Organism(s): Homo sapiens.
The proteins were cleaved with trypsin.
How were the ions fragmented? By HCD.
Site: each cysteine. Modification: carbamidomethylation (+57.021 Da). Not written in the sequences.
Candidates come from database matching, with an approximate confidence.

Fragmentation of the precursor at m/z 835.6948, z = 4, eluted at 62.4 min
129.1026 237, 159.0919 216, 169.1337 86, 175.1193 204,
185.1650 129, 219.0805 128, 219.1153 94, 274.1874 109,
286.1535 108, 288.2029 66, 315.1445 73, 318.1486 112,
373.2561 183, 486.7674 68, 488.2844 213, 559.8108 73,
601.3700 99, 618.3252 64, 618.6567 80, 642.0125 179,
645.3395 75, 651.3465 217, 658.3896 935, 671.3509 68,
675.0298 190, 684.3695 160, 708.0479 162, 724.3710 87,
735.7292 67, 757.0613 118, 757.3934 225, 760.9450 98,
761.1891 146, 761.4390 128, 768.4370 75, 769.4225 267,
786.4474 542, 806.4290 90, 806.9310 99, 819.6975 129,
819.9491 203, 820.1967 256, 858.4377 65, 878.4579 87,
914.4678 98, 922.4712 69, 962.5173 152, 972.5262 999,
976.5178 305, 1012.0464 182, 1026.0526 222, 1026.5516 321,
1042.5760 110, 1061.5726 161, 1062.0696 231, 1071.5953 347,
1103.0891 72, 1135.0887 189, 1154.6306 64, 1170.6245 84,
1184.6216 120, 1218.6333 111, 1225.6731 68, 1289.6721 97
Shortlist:
1) ERPFYGRLVKYMASGPVVAM[Oxidation]VWQGLDVVR: confident, 99%
Mods: oxidation on M20; Formula: C153H239N41O39S2; Calculated mass: 3338.7420 Da; Explained intensity: 78%; Bonds covered: 17 of 28; Protein: Nucleoside diphosphate kinase 3 (NME3, Q13232); Taxon: Homo sapiens; Residues whose order the peaks leave open: E1-R2, P3-V9, K10-A13, S14-G15
Assignments: 159.0919: W immonium; 175.1193: y1; 219.0805: int(AM[Oxidation]); 274.1874: y2; 286.1535: b2; 315.1445: int(WQ); 318.1486: int(VAM[Oxidation]); 373.2561: y3; 486.7674: y8²⁺; 488.2844: y4; 559.8108: b9²⁺; 601.3700: y5; 618.3252: b16³⁺; 618.6567: b16³⁺ 13C; 645.3395: y11²⁺; 651.3465: b17³⁺; 658.3896: y6; 684.3695: b18³⁺; 708.0479: b19³⁺; 757.0613: b20³⁺; 757.3934: b20³⁺ 13C; 768.4370: y7-H2O; 769.4225: y7-NH3; 786.4474: y7; 806.4290: b13²⁺; 806.9310: b13²⁺ 13C; 819.6975: precursor-CH4SO⁴⁺; 819.9491: precursor-CH4SO⁴⁺ 13C; 820.1967: precursor-CH4SO⁴⁺ 13C2; 878.4579: b15²⁺; 972.5262: y8; 976.5178: b17²⁺; 1026.0526: b18²⁺; 1026.5516: b18²⁺ 13C; 1061.5726: b19²⁺; 1062.0696: b19²⁺ 13C; 1071.5953: y9; 1135.0887: b20²⁺; 1154.6306: y10-CH4SO; 1184.6216: b21²⁺; 1218.6333: y10; 1225.6731: y11-CH4SO; 1289.6721: y11